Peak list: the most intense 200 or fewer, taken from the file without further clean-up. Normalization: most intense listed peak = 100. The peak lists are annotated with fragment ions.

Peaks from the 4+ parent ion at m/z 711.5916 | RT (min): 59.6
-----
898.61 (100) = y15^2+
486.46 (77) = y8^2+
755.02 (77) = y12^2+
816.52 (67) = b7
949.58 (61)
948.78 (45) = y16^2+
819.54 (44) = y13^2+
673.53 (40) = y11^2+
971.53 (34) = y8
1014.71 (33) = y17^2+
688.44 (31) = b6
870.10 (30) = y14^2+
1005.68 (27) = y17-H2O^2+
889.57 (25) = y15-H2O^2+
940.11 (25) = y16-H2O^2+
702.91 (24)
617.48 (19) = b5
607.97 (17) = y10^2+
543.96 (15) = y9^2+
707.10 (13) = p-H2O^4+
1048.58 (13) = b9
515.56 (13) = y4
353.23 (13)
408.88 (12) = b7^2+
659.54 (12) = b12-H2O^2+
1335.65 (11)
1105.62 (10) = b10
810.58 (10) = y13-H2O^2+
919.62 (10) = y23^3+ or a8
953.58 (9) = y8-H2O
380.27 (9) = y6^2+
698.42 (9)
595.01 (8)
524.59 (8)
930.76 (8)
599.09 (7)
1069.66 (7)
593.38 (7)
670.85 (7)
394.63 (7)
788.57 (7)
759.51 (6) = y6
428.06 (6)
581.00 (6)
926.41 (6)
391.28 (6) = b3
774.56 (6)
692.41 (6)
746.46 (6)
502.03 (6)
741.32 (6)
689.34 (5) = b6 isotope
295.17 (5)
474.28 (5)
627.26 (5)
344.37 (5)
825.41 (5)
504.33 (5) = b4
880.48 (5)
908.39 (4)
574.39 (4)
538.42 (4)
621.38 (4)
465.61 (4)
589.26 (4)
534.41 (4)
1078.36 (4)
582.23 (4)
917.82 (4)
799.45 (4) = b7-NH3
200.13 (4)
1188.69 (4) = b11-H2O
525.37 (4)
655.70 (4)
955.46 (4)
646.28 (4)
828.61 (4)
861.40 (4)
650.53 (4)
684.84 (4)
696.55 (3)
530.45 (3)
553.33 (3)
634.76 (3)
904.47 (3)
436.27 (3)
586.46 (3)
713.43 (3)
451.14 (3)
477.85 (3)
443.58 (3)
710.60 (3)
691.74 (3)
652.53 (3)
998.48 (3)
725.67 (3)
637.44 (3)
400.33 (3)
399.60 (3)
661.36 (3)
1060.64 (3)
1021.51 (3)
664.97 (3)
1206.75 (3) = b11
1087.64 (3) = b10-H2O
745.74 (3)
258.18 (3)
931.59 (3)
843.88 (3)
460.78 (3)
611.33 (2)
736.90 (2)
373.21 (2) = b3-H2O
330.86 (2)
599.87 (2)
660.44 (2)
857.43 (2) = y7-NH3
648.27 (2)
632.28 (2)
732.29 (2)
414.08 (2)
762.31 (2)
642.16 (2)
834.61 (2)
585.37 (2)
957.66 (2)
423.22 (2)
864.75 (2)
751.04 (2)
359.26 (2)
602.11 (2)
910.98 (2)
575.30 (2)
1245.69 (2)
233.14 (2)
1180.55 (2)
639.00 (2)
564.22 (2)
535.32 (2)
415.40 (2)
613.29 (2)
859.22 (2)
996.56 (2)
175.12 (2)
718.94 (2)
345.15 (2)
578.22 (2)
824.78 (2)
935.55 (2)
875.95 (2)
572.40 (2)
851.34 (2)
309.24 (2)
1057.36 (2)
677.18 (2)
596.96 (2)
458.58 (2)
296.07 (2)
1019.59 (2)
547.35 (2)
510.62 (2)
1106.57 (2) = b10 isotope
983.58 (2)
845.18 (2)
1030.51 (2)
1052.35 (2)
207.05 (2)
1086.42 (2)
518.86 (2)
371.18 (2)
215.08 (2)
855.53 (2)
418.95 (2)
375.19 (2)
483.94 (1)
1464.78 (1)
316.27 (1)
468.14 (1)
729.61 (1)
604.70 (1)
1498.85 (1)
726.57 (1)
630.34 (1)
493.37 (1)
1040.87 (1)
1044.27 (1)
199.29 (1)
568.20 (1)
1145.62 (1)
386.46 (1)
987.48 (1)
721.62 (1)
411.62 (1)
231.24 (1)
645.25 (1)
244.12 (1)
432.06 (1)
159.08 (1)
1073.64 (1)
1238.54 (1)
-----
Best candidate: SFRILAQMTGTEYMQDPDEDALRR (99%)
Modified residues: none
Elemental formula: C120H191N35O41S2
Calculated mass: 2842.3378 Da
Backbone bonds with an ion: 16 of 23
Protein match: LIM domain-binding protein 3 isoform X1 (LDB3, A0A6J0ULN4)
Organism: Pogona vitticeps
Measured neutral mass: 2842.337 Da

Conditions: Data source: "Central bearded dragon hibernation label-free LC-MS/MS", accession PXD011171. The sample was prepared from Pogona vitticeps. The proteins underwent trypsin digestion. Data were collected on Orbitrap Fusion Lumos. Expect fragment mass errors of up to 0.5 m/z.